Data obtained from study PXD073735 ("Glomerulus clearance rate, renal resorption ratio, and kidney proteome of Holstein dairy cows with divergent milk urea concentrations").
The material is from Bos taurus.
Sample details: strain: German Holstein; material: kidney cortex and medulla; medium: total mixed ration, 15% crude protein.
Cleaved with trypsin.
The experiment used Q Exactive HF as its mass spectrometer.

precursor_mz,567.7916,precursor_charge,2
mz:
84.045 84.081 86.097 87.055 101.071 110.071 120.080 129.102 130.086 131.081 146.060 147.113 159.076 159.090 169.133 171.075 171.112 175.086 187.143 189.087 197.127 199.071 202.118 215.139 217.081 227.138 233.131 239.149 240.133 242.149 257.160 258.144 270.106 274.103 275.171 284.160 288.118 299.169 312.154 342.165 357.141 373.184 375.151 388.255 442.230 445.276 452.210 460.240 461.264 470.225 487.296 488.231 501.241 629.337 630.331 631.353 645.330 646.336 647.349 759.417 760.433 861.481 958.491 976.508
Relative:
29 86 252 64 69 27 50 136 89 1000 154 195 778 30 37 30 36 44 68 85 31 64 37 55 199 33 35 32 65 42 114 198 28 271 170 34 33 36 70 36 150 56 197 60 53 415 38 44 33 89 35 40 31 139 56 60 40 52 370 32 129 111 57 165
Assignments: [(147.113, "y1 +K"), (275.171, "y2 +Q"), (388.255, "y3 +I"), (445.276, "y4 +G"), (647.349, "y5 +W(+15.99)"), (760.433, "y6 +L"), (861.481, "y7 +T"), (976.508, "y8 +D"), (159.076, "b2 +SA"), (274.103, "b3 +D"), (375.151, "b4 +T"), (488.231, "b5 +L"), (129.102, "y1-H2O"), (130.086, "y1-NH3"), (257.160, "y2-H2O"), (258.144, "y2-NH3"), (958.491, "y8-H2O"), (357.141, "b4-H2O"), (470.225, "b5-H2O"), (131.081, "a2"), (460.240, "a5"), (171.112, "internal GI"), (187.143, "internal TL-CO"), (189.087, "internal DT-CO"), (197.127, "internal TL-H2O"), (199.071, "internal DT-H2O"), (215.139, "internal TL"), (217.081, "internal DT"), (242.149, "internal IQ"), (270.106, "internal ADT-H2O"), (288.118, "internal ADT"), (299.169, "internal GIQ"), (373.184, "internal LW(+15.99)G"), (501.241, "internal W(+15.99)GIQ"), (84.045, "immonium Q-NH3"), (84.081, "immonium K-NH3"), (86.097, "immonium L/I"), (101.071, "immonium Q"), (159.090, "immonium W")]
Candidates:
* SADTLW(+15.99)GIQK, 75%